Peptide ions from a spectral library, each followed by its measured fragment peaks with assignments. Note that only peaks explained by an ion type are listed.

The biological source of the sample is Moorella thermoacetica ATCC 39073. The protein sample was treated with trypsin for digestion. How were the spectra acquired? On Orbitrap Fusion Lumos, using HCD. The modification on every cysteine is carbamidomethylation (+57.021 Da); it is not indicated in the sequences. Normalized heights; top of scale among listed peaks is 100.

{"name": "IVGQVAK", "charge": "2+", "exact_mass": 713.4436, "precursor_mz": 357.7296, "mzs": [129.103,130.087,147.113,185.165,200.139,201.124,213.160,218.150,285.156,317.220,502.300,601.368], "intensities": [100,53,76,55,12,22,6,58,60,18,52,31], "ion": ["y1-H2O","y1-NH3","y1","a2","y2-H2O","y2-NH3","b2","y2","VGQ internal","y3","y5","y6"]}
Assignment confidence: secure, 98%